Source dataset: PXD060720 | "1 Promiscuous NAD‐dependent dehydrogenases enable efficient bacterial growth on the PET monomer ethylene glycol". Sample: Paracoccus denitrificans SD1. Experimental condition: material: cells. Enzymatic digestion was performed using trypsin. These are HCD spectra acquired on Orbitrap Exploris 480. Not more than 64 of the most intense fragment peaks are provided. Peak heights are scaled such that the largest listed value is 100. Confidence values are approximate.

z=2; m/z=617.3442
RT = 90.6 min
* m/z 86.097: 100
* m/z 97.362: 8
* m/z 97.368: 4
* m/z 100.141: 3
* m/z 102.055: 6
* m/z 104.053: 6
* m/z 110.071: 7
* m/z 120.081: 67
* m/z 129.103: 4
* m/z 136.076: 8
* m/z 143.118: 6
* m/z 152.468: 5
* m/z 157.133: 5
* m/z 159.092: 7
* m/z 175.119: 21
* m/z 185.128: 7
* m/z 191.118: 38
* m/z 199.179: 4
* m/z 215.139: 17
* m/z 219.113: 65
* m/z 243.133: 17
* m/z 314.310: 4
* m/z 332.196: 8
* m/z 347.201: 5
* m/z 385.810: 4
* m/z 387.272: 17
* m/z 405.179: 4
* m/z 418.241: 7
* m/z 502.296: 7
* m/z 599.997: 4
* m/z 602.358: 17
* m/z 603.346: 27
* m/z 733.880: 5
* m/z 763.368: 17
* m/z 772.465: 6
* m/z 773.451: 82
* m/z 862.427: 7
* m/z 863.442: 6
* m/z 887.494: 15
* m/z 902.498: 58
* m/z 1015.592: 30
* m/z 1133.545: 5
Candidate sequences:
* FALEGLTDVLR 99%
PTMs: none
Monoisotopic mass: 1232.6765 Da
Error: -2.1 ppm
Matched intensity: 73%
Bond coverage: 7 of 10
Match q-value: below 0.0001
Labelled peaks: 86.097 = Imm-L/I, 102.055 = Imm-E, 120.081 = Imm-F, 157.133 = internal AL-CO, 175.119 = y1, 185.128 = internal AL, 191.118 = a2, 215.139 = internal LT, 219.113 = b2, 243.133 = internal LE, 332.196 = b3, 387.272 = y3, 502.296 = y4, 603.346 = y5, 773.451 = y7, 902.498 = y8